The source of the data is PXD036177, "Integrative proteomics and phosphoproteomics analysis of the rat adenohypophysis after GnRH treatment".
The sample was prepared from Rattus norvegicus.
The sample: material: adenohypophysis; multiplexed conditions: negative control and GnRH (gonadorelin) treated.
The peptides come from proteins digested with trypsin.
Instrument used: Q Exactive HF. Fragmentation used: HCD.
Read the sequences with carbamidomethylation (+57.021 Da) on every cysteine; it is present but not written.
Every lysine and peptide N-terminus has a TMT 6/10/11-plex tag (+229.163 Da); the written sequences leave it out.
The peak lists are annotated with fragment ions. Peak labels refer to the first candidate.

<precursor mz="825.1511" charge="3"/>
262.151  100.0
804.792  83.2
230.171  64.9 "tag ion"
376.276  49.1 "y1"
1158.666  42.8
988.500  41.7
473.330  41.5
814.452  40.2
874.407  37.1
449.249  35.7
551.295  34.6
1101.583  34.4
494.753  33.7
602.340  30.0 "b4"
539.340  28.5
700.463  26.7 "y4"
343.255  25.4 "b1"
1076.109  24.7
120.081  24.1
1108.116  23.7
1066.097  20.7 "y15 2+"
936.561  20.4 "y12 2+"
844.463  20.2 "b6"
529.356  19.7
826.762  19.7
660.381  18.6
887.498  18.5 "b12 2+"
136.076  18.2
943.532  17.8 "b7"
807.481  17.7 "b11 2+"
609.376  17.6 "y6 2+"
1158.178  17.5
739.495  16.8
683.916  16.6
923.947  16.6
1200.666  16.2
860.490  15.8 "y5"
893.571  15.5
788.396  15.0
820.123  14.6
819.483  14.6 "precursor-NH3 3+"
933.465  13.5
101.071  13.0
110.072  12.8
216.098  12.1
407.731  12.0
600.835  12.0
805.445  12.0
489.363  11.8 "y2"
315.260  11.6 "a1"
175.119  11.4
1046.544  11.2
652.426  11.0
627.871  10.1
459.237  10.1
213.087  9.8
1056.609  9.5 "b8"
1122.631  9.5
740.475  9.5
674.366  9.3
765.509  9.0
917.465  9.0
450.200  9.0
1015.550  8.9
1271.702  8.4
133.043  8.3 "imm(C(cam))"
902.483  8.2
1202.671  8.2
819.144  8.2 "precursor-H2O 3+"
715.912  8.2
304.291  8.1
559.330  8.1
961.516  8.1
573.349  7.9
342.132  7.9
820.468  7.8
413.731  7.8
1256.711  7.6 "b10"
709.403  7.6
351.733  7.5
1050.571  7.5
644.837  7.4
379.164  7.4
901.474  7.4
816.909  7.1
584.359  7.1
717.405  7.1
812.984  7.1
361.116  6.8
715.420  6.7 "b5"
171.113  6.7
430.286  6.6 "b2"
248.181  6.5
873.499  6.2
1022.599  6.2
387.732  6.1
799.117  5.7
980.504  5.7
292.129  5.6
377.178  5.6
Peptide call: ISGDLEVLAEKCPNLK
Certainty: 0.99
Modifications: only the fixed ones
Formula: C101[13C]12H192N23[15N]3O32S
Calculated monoisotopic mass: 2472.4230 Da
Precursor mass error: +3.4 ppm
Matched intensity: 25%
Taxon: Rattus norvegicus
Neutral mass: 2472.431 Da